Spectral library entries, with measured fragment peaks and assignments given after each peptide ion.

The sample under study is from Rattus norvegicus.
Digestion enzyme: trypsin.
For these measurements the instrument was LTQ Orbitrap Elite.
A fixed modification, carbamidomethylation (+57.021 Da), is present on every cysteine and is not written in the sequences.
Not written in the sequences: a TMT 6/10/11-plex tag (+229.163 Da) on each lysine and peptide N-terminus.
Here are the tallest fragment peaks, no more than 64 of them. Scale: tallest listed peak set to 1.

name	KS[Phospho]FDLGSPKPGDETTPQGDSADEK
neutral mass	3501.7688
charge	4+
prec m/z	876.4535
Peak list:
101.071;0.132 <immonium Q>
110.071;0.248
115.086;0.146
175.119;0.183
198.124;0.125 <internal PQ-CO>
204.086;0.101
226.118;0.402 <internal PQ>
230.170;1.000 <whole tag>
248.180;0.103
272.172;0.257
283.139;0.112 <internal PQG>
328.728;0.285 <b2-H3PO4^2>
376.276;0.675 <y1>
377.716;0.199 <b2^2>
386.260;0.096
398.167;0.197 <internal PQGD>
455.320;0.103 <internal PK>
457.297;0.126
459.776;0.359 <b4-H3PO4^2>
468.782;0.169
505.318;0.800 <y2>
508.764;0.502 <b4^2>
565.306;0.111 <b5^2>
579.777;0.161 <y9-NH3^2>
587.427;0.130 <b1>
588.290;0.758 <y9^2>
593.817;0.107 <b6^2>
620.345;0.569 <y3>
628.327;0.127 <b7-H2O^2>
633.703;0.137
634.036;0.193
666.363;0.168 <b12^3>
676.716;0.124
691.383;0.437 <y4>
710.401;0.135
729.409;0.167
734.754;0.139
737.057;0.149
738.078;0.147
744.083;0.235
764.735;0.120
770.734;0.139
778.414;0.546 <y5>
815.498;0.219 <b9-H3PO4^2>
826.909;0.256
847.953;0.143
851.953;0.117 <precursor-H3PO4^4>
852.208;0.202 <precursor-H3PO4^4 isotope>
852.456;0.333 <precursor-H3PO4^4 2nd isotope>
856.965;0.113
872.194;0.102 <precursor-NH3^4>
872.437;0.100 <precursor-NH3^4 isotope>
893.441;0.231 <y6>
950.050;0.122 <b12-H3PO4^2>
950.161;0.125
950.463;0.901 <y7>
1061.495;0.184 <y8-NH3>
1065.099;0.132 <b14-H3PO4^2>
1065.615;0.118
1078.542;0.152
1093.611;0.108
1106.613;0.207
1115.625;0.184 <b15-H3PO4^2>
1175.574;0.703 <y9>
//
Probability correct: 0.99